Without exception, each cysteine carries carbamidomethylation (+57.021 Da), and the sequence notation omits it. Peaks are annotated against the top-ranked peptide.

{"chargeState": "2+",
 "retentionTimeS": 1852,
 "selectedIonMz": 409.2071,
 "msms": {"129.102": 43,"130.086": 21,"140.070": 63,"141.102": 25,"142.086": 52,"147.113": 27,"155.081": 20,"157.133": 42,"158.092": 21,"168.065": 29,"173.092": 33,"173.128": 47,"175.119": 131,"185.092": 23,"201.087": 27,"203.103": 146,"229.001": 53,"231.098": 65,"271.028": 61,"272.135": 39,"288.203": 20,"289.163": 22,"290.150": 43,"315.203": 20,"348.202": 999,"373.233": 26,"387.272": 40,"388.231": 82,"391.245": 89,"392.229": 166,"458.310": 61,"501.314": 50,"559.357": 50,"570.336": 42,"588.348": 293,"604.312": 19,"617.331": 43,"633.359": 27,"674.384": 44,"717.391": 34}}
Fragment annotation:
175.12,y1 +R
290.15,y2 +D
617.33,y5 +LVD
201.09,b2 +AE
158.09,y1-17
272.14,y2-18
173.09,a2
Peptide: AELVDDR
Match confidence: 0.90
Not ruled out: none
Mods: none; Elemental formula: C33H56N10O14; Calculated mass: 816.3977 Da; Error: +2.3 ppm; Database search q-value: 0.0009; From protein: Acetolactate synthase large subunit IlvG (ilvG, P9WG39); Location: 354-360; Protein's organism: Mycobacterium tuberculosis; Measured neutral mass: 816.400 Da; Residues the ladder does not order: A1-E2, L3-D5

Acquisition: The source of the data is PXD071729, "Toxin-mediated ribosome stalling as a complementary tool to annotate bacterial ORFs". Taxon: Mycobacterium tuberculosis H37Rv. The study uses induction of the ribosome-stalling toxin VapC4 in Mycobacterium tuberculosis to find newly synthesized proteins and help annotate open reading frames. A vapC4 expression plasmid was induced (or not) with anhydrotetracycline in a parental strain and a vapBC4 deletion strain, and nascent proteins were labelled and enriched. Enzymatic digestion was performed using trypsin. Instrument = Orbitrap Eclipse.